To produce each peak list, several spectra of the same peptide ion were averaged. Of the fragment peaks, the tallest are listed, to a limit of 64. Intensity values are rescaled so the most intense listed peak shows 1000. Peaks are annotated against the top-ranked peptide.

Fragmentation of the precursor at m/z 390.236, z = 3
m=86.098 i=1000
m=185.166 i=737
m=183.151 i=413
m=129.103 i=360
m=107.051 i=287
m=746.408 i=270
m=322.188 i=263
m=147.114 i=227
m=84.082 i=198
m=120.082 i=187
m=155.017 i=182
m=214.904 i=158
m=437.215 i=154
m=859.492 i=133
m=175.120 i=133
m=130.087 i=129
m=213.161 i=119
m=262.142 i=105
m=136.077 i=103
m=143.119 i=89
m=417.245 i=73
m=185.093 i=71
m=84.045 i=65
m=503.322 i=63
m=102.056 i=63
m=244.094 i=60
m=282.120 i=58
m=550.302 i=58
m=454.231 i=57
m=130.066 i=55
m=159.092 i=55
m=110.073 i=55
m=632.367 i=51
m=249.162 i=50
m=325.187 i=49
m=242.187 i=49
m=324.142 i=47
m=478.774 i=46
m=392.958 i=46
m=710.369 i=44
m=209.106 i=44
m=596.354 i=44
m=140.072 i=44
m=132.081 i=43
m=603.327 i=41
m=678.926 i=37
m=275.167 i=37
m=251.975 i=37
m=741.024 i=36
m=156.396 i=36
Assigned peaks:
147.114	y1
262.142	y2
503.322	y4
632.367	y5
746.408	y6
859.492	y7
478.774	y8 2+
213.161	b2
129.103	y1-H2O
130.087	y1-NH3
185.166	a2
242.187	LK internal
244.094	NE internal
325.187	PLN internal
454.231	PLNE internal
84.045	imm(E-H2O)
84.082	imm(K-NH3)
86.098	imm(L/I)
102.056	imm(E)
Plausible peptides:
#1 VLPLNELKDK | firm, 99%
Modified residues: none
Chemical formula: C53H93N13O16
Theoretical neutral mass: 1167.6863 Da
Explained intensity: 56%
Cleavages seen: 7 of 9
From protein: Chromosome partition protein MukB (mukB, P22523)
Taxon: Escherichia coli

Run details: Biological source: Escherichia coli. Fragmentation technique: HCD.